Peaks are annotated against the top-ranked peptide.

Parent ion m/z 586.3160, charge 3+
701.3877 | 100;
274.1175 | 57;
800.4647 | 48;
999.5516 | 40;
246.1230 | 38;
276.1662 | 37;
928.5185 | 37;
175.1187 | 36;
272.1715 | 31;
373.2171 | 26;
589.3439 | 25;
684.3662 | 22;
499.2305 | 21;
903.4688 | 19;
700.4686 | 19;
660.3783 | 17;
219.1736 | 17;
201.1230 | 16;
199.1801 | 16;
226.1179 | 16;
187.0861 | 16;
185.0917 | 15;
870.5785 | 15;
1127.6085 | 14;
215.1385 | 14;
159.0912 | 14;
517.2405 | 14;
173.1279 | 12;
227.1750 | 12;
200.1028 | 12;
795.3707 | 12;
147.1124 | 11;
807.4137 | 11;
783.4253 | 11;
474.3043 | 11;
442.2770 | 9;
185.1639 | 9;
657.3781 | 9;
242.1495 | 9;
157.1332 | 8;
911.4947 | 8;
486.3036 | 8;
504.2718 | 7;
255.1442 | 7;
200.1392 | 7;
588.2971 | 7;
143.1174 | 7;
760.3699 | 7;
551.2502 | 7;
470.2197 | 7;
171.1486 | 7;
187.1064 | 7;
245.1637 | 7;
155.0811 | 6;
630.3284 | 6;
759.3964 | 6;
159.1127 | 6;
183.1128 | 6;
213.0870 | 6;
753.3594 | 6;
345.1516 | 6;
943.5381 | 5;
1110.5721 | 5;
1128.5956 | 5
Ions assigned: 175.1187 y1, 272.1715 y2, 373.2171 y3, 486.3036 y4, 701.3877 y6, 800.4647 y7, 928.5185 y8, 999.5516 y9, 1127.6085 y10, 274.1175 b2, 345.1516 b3, 517.2405 b5, 630.3284 b6, 255.1442 y2-17, 684.3662 y6-17, 783.4253 y7-17, 911.4947 y8-17, 1110.5721 y10-17, 499.2305 b5-18, 246.1230 a2, 200.1028 internal QA, 215.1385 internal TL, 242.1495 internal IQ, 159.0912 W immonium
Assignment: SWATAIQAQVNTLTPR
How sure: 0.99
Other possibilities: n/a
Monoisotopic mass: 1755.9268 Da; Precursor mass error: -0.3 ppm; Intensity explained: 57%; Bond coverage: 12 of 15; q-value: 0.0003; Protein: Alpha-1-syntrophin (SNTA1, Q13424); Taxon: Homo sapiens; Neutral mass: 1755.926 Da

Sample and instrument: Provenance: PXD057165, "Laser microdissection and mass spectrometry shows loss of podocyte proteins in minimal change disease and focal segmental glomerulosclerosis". The sample was taken from Homo sapiens. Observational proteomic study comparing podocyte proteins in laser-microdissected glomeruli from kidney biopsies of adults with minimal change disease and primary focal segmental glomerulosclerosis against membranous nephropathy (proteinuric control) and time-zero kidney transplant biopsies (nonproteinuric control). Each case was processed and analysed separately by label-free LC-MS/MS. Conditions of this sample: material: kidney glomeruli (laser-microdissected, FFPE biopsy); clinical group: membranous nephropathy. Digested with trypsin. Data were collected on Q Exactive.